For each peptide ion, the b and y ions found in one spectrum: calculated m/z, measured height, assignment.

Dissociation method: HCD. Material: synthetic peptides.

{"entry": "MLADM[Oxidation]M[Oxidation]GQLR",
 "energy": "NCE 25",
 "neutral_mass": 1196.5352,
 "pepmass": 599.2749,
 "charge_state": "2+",
 "mass": [175.119,245.132,288.203,316.169,384.181,416.262,431.196,441.694,473.283,477.213,533.755,578.231,620.318,725.267,767.354,882.381,910.347,953.418,1023.431,1066.502],
 "intensity": [130,579,100,180,70,30,90,90,130,689,330,30,130,20,170,400,40,999,40,80],
 "assignment": ["y(1)","b(2)","y(2)","b(3)","y(6)++","y(3)","b(4)","y(7)++","y(4)","y(8)++","y(9)++","b(5)","y(5)","b(6)","y(6)","y(7)","b(8)","y(8)","b(9)","y(9)"]}

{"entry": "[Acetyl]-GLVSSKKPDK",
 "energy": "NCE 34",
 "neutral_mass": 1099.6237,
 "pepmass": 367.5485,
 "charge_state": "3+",
 "mass": [147.113,213.123,262.140,308.195,312.192,351.711,359.193,395.227,444.761,487.287,615.382,702.414,789.446,888.515],
 "intensity": [360,200,180,90,10,250,999,979,360,360,160,270,450,20],
 "assignment": ["y(1)","b(2)","y(2)","y(5)++","b(3)","y(6)++","y(3)","y(7)++","y(8)++","y(4)","y(5)","y(6)","y(7)","y(8)"]}

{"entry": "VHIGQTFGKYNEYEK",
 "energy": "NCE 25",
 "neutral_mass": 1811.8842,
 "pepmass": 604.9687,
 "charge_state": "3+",
 "mass": [147.113,237.135,276.155,350.219,439.219,487.235,515.746,535.299,568.261,589.280,636.346,639.804,682.304,687.844,703.833,732.344,769.375,783.415,788.886,833.897,840.436,845.368,857.415,973.463,1030.484,1177.552,1278.600],
 "intensity": [80,500,40,120,40,20,40,30,10,30,40,20,30,50,20,430,30,20,999,30,20,80,50,10,70,20,10],
 "assignment": ["y(1)","b(2)","y(2)","b(3)","y(3)","y(7)++","y(8)++","b(5)","y(4)","y(9)++","b(6)","y(10)++","y(5)","b(12)++","y(11)++","y(12)++","b(13)++","b(7)","y(13)++","b(14)++","b(8)","y(6)","y(14)++","y(7)","y(8)","y(9)","y(10)"]}

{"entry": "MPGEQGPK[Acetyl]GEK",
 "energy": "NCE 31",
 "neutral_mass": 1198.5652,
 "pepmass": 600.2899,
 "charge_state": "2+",
 "mass": [147.113,229.101,276.155,286.122,333.177,415.165,503.282,534.770,543.223,657.357,785.415,867.403,914.458,971.479,1053.467,1068.532],
 "intensity": [40,40,10,30,80,40,10,999,30,200,80,20,50,290,10,190],
 "assignment": ["y(1)","b(2)","y(2)","b(3)","y(3)","b(4)","y(4)","y(10)++","b(5)","y(6)","y(7)","b(8)","y(8)","y(9)","b(10)","y(10)"]}

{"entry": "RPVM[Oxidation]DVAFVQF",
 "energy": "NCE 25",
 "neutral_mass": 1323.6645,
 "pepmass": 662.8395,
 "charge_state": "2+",
 "mass": [166.086,294.145,357.684,393.213,466.737,516.271,540.282,580.300,611.319,615.292,714.360,785.397,932.466,1031.534,1159.593],
 "intensity": [100,380,30,170,430,320,20,100,10,30,100,480,999,929,90],
 "assignment": ["y(1)","y(2)","b(6)++","y(3)","b(8)++","b(9)++","y(4)","b(10)++","y(5)","b(5)","b(6)","b(7)","b(8)","b(9)","b(10)"]}

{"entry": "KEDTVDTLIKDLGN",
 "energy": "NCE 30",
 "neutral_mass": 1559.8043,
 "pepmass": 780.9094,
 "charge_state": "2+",
 "mass": [133.061,190.082,258.145,303.166,373.172,418.193,474.219,546.288,573.288,629.830,659.372,686.372,688.315,714.883,789.362,873.504,902.447,988.531,1015.531,1087.599,1143.626,1188.647,1258.652,1303.674,1432.717],
 "intensity": [224,316,171,184,395,131,118,973,355,999,434,526,513,224,184,263,644,395,763,145,118,145,92,158,158],
 "assignment": ["y(1)","y(2)","b(2)","y(3)","b(3)","y(4)","b(4)","y(5)","b(5)","b(11)++","y(6)","b(12)++","b(6)","b(13)++","b(7)","y(8)","b(8)","y(9)","b(9)","y(10)","b(10)","y(11)","b(11)","y(12)","y(13)"]}

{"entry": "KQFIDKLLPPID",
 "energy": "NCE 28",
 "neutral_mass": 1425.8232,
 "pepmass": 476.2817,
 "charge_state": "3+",
 "mass": [134.045,247.129,344.182,404.229,437.263,441.234,493.805,517.313,542.332,590.858,632.340,647.400,760.435,873.519,986.603],
 "intensity": [270,40,30,20,50,230,999,40,629,300,30,210,10,20,20],
 "assignment": ["y(1)","y(2)","y(3)","b(3)","b(7)++","y(4)","b(8)++","b(4)","b(9)++","b(10)++","b(5)","b(11)++","b(6)","b(7)","b(8)"]}

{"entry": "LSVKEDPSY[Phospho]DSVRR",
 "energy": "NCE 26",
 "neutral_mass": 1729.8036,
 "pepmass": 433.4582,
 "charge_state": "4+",
 "mass": [175.119,201.123,259.164,336.682,353.825,438.192,477.880,481.708,510.903,530.235,539.914,587.748,652.269,672.356,716.317],
 "intensity": [30,40,60,30,120,40,340,80,200,490,999,100,140,30,170],
 "assignment": ["y(1)","b(2)","y(4)++","b(6)++","y(8)+++","y(6)++","y(11)+++","y(7)++","y(12)+++","y(8)++","y(13)+++","y(9)++","y(10)++","b(6)","y(11)++"]}

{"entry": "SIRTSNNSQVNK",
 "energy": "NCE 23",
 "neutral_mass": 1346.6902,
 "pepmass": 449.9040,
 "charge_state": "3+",
 "mass": [147.113,201.123,261.156,273.156,288.161,330.177,345.182,360.224,387.199,430.715,488.283,545.304,574.294,575.315,659.347,689.358,773.390,988.481],
 "intensity": [871,461,359,77,205,154,128,640,435,512,666,282,999,948,538,256,256,77],
 "assignment": ["y(1)","b(2)","y(2)","b(5)++","y(5)++","b(6)++","y(6)++","y(3)","b(7)++","b(8)++","y(4)","b(5)","y(10)++","y(5)","b(6)","y(6)","b(7)","b(9)"]}